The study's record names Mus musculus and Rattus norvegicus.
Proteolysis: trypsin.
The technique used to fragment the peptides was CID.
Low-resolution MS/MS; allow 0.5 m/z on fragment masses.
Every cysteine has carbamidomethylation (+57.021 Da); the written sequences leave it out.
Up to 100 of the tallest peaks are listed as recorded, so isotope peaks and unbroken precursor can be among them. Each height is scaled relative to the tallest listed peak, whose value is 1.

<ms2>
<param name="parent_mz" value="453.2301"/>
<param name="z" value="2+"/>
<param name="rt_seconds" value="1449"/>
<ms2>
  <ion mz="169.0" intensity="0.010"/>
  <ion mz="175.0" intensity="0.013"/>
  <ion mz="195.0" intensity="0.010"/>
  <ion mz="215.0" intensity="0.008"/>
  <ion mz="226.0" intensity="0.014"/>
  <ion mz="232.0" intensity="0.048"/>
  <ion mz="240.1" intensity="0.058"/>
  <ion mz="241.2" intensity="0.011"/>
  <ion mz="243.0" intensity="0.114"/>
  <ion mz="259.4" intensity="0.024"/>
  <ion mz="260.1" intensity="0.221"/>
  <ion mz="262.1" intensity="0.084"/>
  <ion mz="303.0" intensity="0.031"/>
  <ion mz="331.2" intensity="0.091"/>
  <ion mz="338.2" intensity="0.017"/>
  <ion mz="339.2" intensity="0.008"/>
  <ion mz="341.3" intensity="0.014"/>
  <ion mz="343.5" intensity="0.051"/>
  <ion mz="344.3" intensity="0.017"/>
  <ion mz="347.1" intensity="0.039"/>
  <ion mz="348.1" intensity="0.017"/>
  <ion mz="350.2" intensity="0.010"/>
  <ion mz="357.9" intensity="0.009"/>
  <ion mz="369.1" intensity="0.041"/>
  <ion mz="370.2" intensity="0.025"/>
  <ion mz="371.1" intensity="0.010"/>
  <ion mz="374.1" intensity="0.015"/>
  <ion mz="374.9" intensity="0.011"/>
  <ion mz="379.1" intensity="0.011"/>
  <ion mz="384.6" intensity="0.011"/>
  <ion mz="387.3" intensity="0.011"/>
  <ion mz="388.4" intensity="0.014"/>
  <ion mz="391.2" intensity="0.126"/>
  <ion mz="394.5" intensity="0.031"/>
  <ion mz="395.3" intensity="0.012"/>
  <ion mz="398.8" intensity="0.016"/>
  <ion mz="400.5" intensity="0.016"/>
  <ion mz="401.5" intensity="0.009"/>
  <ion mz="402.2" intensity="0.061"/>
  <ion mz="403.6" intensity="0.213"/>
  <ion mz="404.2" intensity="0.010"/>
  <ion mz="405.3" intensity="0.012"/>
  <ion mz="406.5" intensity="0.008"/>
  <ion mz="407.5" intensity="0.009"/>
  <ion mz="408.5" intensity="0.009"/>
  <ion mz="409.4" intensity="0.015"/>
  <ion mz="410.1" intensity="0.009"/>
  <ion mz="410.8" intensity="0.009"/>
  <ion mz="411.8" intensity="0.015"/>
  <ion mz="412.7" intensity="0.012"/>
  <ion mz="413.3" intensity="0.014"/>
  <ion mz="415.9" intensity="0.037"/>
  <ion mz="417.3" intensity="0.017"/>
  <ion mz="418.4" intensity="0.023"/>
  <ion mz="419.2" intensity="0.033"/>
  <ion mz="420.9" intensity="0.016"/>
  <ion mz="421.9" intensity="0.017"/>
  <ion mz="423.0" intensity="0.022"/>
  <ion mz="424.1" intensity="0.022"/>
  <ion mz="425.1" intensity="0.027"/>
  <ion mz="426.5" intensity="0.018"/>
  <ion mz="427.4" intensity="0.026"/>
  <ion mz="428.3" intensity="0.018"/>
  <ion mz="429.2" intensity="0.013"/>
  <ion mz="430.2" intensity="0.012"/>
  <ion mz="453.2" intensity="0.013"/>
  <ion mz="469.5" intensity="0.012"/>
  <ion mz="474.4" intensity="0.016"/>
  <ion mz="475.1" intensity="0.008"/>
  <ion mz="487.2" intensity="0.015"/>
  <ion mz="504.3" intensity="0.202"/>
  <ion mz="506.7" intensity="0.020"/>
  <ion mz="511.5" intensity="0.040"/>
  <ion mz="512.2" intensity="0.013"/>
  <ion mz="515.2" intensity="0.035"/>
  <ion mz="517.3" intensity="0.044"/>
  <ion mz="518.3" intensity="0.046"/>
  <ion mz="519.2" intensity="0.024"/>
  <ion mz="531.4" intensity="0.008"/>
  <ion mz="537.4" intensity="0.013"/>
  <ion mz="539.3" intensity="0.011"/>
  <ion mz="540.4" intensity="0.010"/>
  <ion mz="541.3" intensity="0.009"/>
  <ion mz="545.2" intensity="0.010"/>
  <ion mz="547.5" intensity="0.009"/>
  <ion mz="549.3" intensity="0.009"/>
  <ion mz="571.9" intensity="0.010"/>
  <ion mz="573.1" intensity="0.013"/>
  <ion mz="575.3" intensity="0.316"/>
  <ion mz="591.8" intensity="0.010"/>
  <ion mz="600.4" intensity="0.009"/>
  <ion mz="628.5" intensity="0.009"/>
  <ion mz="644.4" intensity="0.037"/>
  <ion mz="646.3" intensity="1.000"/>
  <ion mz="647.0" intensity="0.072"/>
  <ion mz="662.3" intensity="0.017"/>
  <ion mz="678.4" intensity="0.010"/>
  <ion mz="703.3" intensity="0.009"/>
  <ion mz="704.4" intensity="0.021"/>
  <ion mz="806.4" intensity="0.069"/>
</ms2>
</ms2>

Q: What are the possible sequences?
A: VCAALESR (confident, 99%)

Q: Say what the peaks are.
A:
a2 232.0
b2-NH3 243.0
b2 260.1
y2 262.1
b3 331.2
y3 391.2
b4 402.2
y7++ 403.6
y4 504.3
b5 515.2
y5 575.3
b6 644.4
y6 646.3
y7 806.4

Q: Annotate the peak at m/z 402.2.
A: At m/z 402.2: b4, corresponding to the first 4 residues (VCAA), charge 1+.

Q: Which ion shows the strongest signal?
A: Identity of m/z 646.3: y6 - the last 6 residues (AALESR), charge 1+.